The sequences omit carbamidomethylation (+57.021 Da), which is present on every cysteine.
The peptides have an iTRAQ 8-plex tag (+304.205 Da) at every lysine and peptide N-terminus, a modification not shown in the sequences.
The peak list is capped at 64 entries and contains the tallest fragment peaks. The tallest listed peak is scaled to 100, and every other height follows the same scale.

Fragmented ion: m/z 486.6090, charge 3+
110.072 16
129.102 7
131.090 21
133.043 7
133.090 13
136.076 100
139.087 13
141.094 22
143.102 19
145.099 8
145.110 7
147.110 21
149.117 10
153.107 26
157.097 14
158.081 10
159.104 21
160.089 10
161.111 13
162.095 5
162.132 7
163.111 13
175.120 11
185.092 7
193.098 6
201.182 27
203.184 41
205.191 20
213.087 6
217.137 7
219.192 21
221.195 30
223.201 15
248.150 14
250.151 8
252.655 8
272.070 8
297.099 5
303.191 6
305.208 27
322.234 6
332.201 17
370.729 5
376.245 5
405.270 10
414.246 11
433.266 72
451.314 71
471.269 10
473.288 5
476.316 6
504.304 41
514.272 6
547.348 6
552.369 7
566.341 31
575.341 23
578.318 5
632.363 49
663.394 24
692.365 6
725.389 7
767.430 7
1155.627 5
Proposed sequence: QAAGYPDK
Conf.: high
Elemental formula: C51[13C]14H104N16[15N]2O19; Mass error: -5.7 ppm; Matched intensity: 42%; Bond coverage: 7 of 7; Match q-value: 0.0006; Neutral mass: 1456.805 Da
Fragment ions: imm(Y) at 136.076, internal PD-CO at 185.092, internal PD at 213.087, y3++ at 332.201, a1 at 405.270, b1 at 433.266, y1 at 451.314, b2 at 504.304, a3 at 547.348, y2 at 566.341, b3 at 575.341, b4 at 632.363, y3 at 663.394

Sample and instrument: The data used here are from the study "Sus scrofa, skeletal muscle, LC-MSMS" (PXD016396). The origin of the sample is Sus scrofa domesticus. The sample: run type: fraction series; strain: Duroc x Landrace x Large White crossbred; material: longissimus dorsi skeletal muscle; multiplexed diets: control (1.31% lysine), lysine deficiency (0.83% lysine), lysine rescue, pooled reference; fraction: 8. The sample was digested using trypsin. Acquired on Orbitrap Fusion with HCD.